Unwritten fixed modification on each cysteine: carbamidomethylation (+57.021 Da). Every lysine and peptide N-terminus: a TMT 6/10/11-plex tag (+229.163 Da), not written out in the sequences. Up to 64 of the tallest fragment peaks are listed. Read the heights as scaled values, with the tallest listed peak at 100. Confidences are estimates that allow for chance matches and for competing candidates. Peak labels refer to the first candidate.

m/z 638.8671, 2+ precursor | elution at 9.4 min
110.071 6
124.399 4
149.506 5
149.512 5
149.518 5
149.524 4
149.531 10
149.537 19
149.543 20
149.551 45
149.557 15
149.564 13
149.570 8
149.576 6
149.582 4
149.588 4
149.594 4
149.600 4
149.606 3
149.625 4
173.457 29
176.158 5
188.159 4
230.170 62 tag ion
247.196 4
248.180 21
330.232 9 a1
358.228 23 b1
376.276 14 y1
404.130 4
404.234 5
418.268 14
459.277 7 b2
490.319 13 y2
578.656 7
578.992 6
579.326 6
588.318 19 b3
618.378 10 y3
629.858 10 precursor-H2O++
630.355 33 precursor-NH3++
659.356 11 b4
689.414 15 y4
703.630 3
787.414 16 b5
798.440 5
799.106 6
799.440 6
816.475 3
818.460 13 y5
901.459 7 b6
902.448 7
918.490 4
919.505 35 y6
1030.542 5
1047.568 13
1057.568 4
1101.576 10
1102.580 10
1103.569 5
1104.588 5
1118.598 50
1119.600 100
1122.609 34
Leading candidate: QTEAQNK, 99%
Modifications: only the fixed ones; Precursor error: +0.6 ppm; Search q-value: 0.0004; Organism: Homo sapiens; Observed mass: 1275.720 Da; Order not fixed by the main ion series: none

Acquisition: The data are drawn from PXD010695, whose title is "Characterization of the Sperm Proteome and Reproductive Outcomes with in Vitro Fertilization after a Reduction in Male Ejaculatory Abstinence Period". The specimen is from Homo sapiens. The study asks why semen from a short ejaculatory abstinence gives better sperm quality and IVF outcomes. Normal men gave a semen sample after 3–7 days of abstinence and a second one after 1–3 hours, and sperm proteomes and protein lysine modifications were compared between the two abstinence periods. Conditions of this sample: material: sperm from semen; clinical group: normal. Protease: trypsin. Instrument: Orbitrap Fusion (fragmentation by HCD).